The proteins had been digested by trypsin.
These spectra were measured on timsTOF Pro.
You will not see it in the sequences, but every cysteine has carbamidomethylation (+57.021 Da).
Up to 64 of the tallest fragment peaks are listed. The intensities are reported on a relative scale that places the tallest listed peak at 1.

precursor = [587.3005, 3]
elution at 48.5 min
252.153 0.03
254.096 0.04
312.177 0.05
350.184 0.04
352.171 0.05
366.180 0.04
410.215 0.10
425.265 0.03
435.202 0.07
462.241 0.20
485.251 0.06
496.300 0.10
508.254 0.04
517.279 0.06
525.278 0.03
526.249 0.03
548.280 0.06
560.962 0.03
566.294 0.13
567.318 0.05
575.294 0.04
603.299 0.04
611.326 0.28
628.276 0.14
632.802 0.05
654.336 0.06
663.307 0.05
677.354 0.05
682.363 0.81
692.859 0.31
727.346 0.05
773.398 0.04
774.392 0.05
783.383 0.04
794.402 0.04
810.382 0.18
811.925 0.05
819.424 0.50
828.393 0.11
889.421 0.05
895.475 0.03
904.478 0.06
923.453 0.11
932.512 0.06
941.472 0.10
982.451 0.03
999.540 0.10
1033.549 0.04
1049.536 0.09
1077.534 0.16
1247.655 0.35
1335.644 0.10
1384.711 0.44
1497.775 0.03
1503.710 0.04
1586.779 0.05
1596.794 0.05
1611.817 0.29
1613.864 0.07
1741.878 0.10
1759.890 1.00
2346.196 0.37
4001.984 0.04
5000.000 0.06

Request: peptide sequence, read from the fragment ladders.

Neutral precursor mass: 1758.880 Da, from m/z 587.3005 at charge 3+.

We read the y series from the C-terminus, starting from water plus a proton (19.018):
y2 312.177: +293.159 = a mass that would fit H + R
y3 425.265: +113.088 = L/I
y4 496.300: +71.035 = A
y5 611.326: +115.026 = D
y6 682.363: +71.037 = A
y7 819.424: +137.061 = H
y8 932.512: +113.088 = L/I
y9 1033.549: +101.037 = T
y11 1247.655: +214.106 = a mass that would fit D + V
y12 1384.711: +137.056 = H
y13 1497.775: +113.064 = L/I
MH+ exceeds the last y ion by 262.11, corresponding to a mass that would fit D + F, or V + Y

b fragments, read from the N-terminus, starting with one proton (1.007):
b(n) 628.276: +627.269 = a gap that this step does not resolve
b(n) 727.346: +99.070 = V
b(n) 828.393: +101.047 = T
b(n) 941.472: +113.079 = L/I
b(n) 1335.644: +394.172 = a gap that this step does not resolve
Between the last b ion and the whole peptide (MH+ - H2O): 406.23 = a gap that this step does not resolve

Across the two ladders, b 628.276 to the complement of y 1247.655: 115.04 = D

Partial sequence: <262.11>LHDVTLHADAL<293.159>. Each L may be isoleucine.

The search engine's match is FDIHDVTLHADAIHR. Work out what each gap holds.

Gap 262.11 -> FD (262.095)
Gap 293.159 -> HR (293.160)
Whole peptide: calculated 1758.880 Da, measured 1758.880.

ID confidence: secure
Annotated peaks: {"312.177": "y2+", "366.180": "DIH internal", "410.215": "y7++", "425.265": "y3+", "462.241": "b8-H2O++", "496.300": "y4+", "517.279": "y9++", "566.294": "b10-H2O++", "575.294": "b10++", "611.326": "y5+", "628.276": "b5+", "632.802": "b11++", "682.363": "y6+", "692.859": "y12++", "727.346": "b6+", "810.382": "b7-H2O+", "819.424": "y7+", "828.393": "b7+", "923.453": "b8-H2O+", "932.512": "y8+", "941.472": "b8+", "1033.549": "y9+", "1247.655": "y11+", "1335.644": "b12+", "1384.711": "y12+", "1497.775": "y13+", "1759.890": "parent+"}